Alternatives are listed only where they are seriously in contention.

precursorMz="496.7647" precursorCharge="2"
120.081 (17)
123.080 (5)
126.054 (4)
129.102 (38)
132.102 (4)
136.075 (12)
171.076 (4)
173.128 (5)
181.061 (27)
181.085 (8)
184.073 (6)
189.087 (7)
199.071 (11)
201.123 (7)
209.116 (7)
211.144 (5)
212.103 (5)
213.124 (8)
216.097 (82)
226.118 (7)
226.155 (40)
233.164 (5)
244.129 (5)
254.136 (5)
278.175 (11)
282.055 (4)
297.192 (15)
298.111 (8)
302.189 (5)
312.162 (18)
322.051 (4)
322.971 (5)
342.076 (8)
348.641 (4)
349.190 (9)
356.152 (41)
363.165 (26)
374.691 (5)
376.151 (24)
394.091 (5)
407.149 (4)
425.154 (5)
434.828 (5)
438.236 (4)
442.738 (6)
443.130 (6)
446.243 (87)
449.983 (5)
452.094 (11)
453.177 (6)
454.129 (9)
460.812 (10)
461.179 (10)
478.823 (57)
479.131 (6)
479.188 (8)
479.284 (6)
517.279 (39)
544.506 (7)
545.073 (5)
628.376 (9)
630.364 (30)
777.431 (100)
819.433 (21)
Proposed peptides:
1. SQFLAPKAM: 99%
Backbone bonds with an ion: 5 of 8 | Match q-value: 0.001 | Protein: START domain-containing protein 10 (STARD10, Q9Y365) | Protein positions: 204-212 | Taxon: Homo sapiens | Measured neutral mass: 991.515 Da
Ion assignments: 349.190 [y_3], 446.243 [y_4], 517.279 [y_5], 630.364 [y_6], 777.431 [y_7], 216.097 [b_2], 363.165 [b_3], 199.071 [b_2-NH3], 226.155 [internal PK], 297.192 [internal APK], 120.081 [imm. F]

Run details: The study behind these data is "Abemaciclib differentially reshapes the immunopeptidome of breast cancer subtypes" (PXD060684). Species sampled: Homo sapiens. No enzymatic digestion preceded the measurement of these peptides. Instrument = LTQ FT.